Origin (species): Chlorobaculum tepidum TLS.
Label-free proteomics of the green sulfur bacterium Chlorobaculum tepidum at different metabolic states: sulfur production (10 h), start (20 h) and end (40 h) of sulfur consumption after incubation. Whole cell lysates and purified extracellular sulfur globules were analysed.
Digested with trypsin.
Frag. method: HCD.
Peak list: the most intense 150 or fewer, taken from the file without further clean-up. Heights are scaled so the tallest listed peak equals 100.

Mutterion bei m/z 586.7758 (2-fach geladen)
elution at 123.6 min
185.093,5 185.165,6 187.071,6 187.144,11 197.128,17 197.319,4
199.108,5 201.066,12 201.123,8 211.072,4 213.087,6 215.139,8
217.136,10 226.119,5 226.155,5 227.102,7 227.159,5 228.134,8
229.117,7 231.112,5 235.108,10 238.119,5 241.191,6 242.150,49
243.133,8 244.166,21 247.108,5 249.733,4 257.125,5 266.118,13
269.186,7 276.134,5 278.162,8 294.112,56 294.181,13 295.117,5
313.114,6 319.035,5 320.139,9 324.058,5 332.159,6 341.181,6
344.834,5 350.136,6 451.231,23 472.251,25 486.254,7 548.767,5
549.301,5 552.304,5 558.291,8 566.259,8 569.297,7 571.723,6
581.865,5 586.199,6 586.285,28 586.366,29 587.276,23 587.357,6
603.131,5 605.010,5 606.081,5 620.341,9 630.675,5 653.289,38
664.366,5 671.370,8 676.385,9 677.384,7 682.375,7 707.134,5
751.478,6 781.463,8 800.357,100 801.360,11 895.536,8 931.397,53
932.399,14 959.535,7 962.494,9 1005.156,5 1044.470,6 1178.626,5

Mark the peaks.
451.231: y3 +FER
566.259: y4 +D
653.289: y5 +S
800.357: y6 +F
931.397: y7 +M
242.150: b3 +GAL
350.136: internal FSD
801.360: y6 M+1
932.399: y7 M+1

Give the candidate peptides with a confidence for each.
GALMFSDFER, 99%

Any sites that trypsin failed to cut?
Missed sites: 0.

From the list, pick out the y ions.
y3, y4, y5, y6 and y7.